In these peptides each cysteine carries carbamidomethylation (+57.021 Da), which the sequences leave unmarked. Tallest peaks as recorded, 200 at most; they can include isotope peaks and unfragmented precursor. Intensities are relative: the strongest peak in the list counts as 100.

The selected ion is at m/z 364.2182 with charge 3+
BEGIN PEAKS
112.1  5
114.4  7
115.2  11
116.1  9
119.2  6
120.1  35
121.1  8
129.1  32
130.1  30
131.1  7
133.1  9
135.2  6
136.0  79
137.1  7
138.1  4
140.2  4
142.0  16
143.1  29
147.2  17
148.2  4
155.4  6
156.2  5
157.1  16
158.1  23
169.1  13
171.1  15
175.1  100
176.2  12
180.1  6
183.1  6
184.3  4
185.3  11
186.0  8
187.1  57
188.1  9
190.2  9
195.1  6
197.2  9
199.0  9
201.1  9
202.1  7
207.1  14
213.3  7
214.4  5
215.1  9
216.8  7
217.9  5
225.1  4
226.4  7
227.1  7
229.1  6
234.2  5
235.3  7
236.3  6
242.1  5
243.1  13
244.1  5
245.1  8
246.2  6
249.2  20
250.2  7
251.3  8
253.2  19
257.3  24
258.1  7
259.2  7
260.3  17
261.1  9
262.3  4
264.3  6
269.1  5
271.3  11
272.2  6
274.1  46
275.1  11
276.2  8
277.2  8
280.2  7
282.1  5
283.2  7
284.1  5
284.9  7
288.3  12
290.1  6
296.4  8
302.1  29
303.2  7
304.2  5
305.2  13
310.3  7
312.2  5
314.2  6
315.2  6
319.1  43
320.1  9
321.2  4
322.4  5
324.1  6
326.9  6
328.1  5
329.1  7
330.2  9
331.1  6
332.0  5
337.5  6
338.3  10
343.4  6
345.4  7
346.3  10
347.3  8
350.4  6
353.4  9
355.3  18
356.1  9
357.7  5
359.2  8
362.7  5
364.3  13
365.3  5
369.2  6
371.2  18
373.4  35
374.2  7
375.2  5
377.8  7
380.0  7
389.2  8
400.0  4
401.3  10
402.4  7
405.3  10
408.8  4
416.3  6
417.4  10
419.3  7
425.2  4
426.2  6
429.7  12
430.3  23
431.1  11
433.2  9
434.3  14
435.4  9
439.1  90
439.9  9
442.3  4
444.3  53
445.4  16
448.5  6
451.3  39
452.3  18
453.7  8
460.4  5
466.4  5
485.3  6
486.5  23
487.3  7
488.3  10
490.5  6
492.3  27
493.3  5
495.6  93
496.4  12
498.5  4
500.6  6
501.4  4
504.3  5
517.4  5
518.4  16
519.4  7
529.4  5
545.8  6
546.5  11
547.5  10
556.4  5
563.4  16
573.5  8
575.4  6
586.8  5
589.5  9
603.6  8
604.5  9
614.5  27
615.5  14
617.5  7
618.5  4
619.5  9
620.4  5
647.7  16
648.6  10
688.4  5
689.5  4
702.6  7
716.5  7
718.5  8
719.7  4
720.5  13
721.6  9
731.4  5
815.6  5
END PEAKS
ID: TLRFEAVVR
Posterior probability: 99%
Alternatives: none
Calculated monoisotopic mass: 1089.6295 Da
Cleavages seen: 8 of 8
Neutral mass: 1089.633 Da
Marked peaks: {"120.1": "imm F", "175.1": "y1", "187.1": "a2", "215.1": "b2", "274.1": "y2", "371.2": "b3", "373.4": "y3", "374.2": "y3 M+1", "439.1": "y7²⁺", "444.3": "y4", "445.4": "y4 M+1", "495.6": "y8²⁺", "518.4": "b4", "519.4": "b4 M+1", "573.5": "y5", "718.5": "b6", "720.5": "y6"}

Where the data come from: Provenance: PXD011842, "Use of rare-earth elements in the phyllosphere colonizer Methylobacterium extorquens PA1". Taxonomy: Methylorubrum extorquens PA1. Sample details: strain: PA1; material: bacterial cells. Proteins were digested with trypsin. Fragmentation by HCD; spectra measured on Orbitrap Fusion. The fragment scans are low resolution (about ±0.5 m/z).